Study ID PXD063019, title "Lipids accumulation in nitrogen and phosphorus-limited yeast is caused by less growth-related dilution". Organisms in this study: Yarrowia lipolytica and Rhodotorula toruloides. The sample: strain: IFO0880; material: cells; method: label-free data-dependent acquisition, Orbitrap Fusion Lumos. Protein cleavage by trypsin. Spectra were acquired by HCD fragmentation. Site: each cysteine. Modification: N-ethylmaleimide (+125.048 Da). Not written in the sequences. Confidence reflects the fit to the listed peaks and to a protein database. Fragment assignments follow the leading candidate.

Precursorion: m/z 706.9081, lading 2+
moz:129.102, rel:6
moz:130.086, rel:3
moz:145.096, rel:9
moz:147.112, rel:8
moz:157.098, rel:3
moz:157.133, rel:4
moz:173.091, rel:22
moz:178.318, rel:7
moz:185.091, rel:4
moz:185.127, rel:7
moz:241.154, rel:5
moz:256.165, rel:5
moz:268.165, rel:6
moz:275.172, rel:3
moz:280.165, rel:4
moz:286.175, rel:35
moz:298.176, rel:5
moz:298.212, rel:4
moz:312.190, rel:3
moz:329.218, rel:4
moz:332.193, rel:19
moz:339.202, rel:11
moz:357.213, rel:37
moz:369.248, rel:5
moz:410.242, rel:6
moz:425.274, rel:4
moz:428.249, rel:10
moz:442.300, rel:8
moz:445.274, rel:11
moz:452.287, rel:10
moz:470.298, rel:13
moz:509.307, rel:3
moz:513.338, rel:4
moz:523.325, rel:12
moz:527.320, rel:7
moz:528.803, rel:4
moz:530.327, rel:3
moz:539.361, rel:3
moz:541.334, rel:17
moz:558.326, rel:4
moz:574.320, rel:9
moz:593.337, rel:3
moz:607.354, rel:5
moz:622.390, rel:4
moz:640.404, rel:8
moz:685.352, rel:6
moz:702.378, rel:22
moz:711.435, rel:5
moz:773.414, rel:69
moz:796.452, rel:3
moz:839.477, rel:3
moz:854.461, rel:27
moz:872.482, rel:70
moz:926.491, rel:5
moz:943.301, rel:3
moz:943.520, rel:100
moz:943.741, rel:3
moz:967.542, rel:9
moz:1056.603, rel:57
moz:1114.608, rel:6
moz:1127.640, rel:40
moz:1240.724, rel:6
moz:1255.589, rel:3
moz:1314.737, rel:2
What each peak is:
y1-H2O	129.10
y1-NH3	130.09
a2	145.10
y1	147.11
internal AL-CO	157.13
b2	173.09
internal AL	185.13
internal ALA	256.17
b3-H2O	268.17
y2	275.17
b3	286.18
internal LAL	298.21
a4	329.22
y3	332.19
b4-H2O	339.20
b4	357.21
internal ALAL	369.25
y4-NH3	428.25
a5	442.30
y4	445.27
b5-H2O	452.29
b5	470.30
a6	513.34
b6-H2O	523.33
y10++	528.80
b6	541.33
y5	574.32
b7-H2O	622.39
b7	640.40
y6-NH3	685.35
y6	702.38
b8	711.44
y7	773.41
y8	872.48
y9-NH3	926.49
y9	943.52
y10	1056.60
y11	1127.64
y12	1240.72
Rank 1: TALALAVAQELGQK (confidence 99%)
Molecular formula: C62H109N17O20
Error: -1.3 ppm
Matched intensity: 84%
Backbone bonds with an ion: 12 of 13
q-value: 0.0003
Observed mass: 1411.802 Da
Order not shown by the fragments: T1-A2